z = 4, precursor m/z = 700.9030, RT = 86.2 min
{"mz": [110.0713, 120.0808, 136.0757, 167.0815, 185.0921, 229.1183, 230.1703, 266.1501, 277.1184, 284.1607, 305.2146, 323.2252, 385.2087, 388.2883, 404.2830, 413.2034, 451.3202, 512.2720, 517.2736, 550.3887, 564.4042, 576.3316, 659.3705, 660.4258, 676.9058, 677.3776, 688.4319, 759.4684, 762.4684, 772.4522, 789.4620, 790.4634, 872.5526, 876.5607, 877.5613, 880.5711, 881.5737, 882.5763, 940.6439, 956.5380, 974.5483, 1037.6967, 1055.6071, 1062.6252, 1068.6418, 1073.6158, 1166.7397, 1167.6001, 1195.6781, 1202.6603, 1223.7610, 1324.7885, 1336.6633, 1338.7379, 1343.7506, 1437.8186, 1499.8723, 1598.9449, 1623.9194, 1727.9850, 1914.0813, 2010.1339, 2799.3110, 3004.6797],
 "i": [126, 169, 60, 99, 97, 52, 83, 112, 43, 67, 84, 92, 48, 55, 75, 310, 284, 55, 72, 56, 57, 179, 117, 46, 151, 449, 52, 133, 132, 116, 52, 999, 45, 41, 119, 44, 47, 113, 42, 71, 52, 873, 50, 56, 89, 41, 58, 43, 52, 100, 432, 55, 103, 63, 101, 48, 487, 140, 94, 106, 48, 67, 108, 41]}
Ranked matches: {"(+304.21)-VGDTIPSVEVFEGEPGK(+304.21)K(+304.21)": "99%"}
Mods: a TMTpro tag on the N-terminus, a TMTpro tag on K17 and a TMTpro tag on K18 | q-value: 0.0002 | Protein: Peroxiredoxin-5, mitochondrial (Prdx5, Q9R063) | Residues: 57-74 | Taxon: Rattus norvegicus | Order not fixed by the main ion series: G2-D3, G16-K17
What each peak is: {"imm(F)": 120.0808, "internal PS-H2O": 167.0815, "internal PS": 185.0921, "internal VE": 229.1183, "internal PSV-H2O": 266.1501, "internal FE": 277.1184, "internal PSV": 284.1607, "whole tag": 305.2146, "b1": 404.2830, "internal PSVE": 413.2034, "y1": 451.3202, "internal PSVEV": 512.2720, "b3": 576.3316, "b4-H2O": 659.3705, "y7++": 676.9058, "b4": 677.3776, "a5": 762.4684, "b5-H2O": 772.4522, "b5": 790.4634, "y3": 940.6439, "b7-H2O": 956.5380, "b7": 974.5483, "y4": 1037.6967, "b8-H2O": 1055.6071, "b8": 1073.6158, "y5": 1166.7397, "b9": 1202.6603, "y6": 1223.7610, "y8": 1499.8723, "y9": 1598.9449, "y10": 1727.9850, "y12": 1914.0813}

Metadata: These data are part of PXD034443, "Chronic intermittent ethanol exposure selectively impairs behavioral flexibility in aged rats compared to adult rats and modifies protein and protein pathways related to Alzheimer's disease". The sample analysed here came from Rattus norvegicus. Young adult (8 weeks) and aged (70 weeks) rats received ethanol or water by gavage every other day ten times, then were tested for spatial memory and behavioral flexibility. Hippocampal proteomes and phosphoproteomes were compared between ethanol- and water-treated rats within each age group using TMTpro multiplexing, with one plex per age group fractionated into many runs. Sample conditions: material: hippocampus; time: young adult (8 weeks old at start); tmt mix: ethanol gavage and water gavage rats; fraction: 1. Digested with trypsin. The peptides were measured on Q Exactive HF.